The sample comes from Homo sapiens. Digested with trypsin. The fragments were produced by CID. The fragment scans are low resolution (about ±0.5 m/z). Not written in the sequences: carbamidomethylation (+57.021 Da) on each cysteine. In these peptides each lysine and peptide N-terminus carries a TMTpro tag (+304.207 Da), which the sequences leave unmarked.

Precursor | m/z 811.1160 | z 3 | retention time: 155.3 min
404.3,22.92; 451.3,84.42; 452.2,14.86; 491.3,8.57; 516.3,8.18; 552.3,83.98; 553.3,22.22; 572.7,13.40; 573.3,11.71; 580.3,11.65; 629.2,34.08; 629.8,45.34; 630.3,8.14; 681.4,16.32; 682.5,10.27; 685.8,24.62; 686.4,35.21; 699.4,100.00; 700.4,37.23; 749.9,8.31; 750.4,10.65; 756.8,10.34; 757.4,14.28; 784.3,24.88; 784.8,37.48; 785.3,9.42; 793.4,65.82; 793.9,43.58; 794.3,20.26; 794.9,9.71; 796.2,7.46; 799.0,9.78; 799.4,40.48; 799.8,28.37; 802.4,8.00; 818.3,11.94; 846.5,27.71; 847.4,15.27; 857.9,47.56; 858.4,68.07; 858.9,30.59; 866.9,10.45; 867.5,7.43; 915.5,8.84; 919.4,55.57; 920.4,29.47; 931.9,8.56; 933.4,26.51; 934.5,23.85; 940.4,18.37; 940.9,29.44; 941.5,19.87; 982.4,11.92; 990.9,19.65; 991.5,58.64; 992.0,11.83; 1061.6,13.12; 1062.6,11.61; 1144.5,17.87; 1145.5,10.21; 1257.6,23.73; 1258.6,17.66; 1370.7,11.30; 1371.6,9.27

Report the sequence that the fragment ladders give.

For the precursor at m/z 811.1160 in charge state 3+, the neutral mass is 2430.326 Da.

The y series goes from the C-terminus, and its starting value is water plus a proton (19.018):
y1 451.3: +432.3 = K(+304.21)
y2 552.3: +101.0 = T
y3 699.4: +147.1 = F
y4 846.5: +147.1 = F
y5 933.4: +86.9 = S
y6 1061.6: +128.2 = Q
The last y ion falls 1369.7 short of MH+, which corresponds to an unread stretch

Series: b; read from: N-terminus; start: a proton (1.007):
b1 404.3: +403.3 = V with the terminal +304.21
b2 491.3: +87.0 = S
b? 818.3: +327.0 = an unread stretch
b? 919.4: +101.1 = T
b? 1144.5: +225.1 = a gap that fits P + Q (order open)
b? 1257.6: +113.1 = L/I
b? 1370.7: +113.1 = L/I

These steps get as far as VS<327.0>T<225.1>LLQSFFTK, leaving the gaps open. Each L may be isoleucine.

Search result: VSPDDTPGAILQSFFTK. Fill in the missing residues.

327.0 Da is PDD, whose residues add up to 327.107.
225.1 Da is PGA, whose residues add up to 225.111.
Total: 2430.329 Da calculated, 2430.326 Da from the precursor.

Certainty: 0.99
Annotated peaks: 404.3 [b1], 451.3 [y1], 452.2 [y1 13C], 491.3 [b2], 552.3 [y2], 553.3 [y2 13C], 572.7 [b9++], 629.8 [b10++], 681.4 [y3-H2O], 686.4 [b11++], 699.4 [y3], 700.4 [y3 13C], 750.4 [b12++], 756.8 [y11++], 784.3 [b13-H2O++], 793.4 [b13++], 818.3 [b5], 846.5 [y4], 847.4 [y4 13C], 857.9 [b14-H2O++], 866.9 [b14++], 915.5 [y5-H2O], 919.4 [b6], 920.4 [b6 13C], 933.4 [y5], 940.9 [b15++], 991.5 [b16++], 1061.6 [y6], 1144.5 [b9], 1145.5 [b9 13C], 1257.6 [b10], 1258.6 [b10 13C], 1370.7 [b11], 1371.6 [b11 13C]